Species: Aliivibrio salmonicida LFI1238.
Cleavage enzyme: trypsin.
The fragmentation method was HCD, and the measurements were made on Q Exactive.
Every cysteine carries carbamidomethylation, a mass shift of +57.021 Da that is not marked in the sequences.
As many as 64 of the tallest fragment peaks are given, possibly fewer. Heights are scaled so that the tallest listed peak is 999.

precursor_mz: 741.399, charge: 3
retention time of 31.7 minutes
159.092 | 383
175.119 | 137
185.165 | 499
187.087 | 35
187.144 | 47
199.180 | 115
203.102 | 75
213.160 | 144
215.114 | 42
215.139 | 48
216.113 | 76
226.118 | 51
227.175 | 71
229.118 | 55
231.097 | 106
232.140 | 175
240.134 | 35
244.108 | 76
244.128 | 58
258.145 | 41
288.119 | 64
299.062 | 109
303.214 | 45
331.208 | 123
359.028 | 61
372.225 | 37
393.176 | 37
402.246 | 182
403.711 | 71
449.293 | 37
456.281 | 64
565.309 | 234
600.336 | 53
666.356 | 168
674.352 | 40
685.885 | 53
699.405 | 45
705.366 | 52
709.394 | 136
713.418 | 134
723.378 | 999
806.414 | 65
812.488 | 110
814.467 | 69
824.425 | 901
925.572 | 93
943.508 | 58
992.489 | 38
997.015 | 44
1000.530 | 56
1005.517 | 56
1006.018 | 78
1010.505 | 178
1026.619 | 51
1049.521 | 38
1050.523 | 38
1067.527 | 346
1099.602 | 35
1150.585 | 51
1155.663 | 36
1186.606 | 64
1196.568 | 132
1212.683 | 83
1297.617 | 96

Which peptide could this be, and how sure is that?
IVKDKDLLTEGWTGTYAVGR
Reliability: 0.99

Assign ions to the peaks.
imm. W 159.092
y1 175.119
a2 185.165
LT-CO internal 187.144
LL-CO internal 199.180
TE-CO internal 203.102
b2 213.160
y2-NH3 215.114
LT internal 215.139
GW-CO internal 216.113
LL internal 227.175
DL internal 229.118
TE internal 231.097
y2 232.140
GW internal 244.108
KD internal 244.128
TEG internal 288.119
y3 331.208
KDK internal 372.225
GTYA internal 393.176
y4 402.246
y8-H2O^2 403.711
b4 456.281
y5 565.309
y6 666.356
b6 699.405
y7-H2O 705.366
y7 723.378
y8-H2O 806.414
b7 812.488
y8 824.425
b8 925.572
y9-H2O 992.489
y18^2 1005.517
y18^2 isotope 1006.018
y9 1010.505
b9 1026.619
y10-H2O 1049.521
y10-H2O isotope 1050.523
y10 1067.527
b10 1155.663
y11 1196.568
b11 1212.683
y12 1297.617

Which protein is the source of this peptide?
Peptidase B (Aminopeptidase B) (pepB, B6EGY2), residues 147 to 166.

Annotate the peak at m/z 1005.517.
The peak at m/z 1005.517 belongs to y18^2, i.e. the last 18 residues (KDKDLLTEGWTGTYAVGR), charge 2+.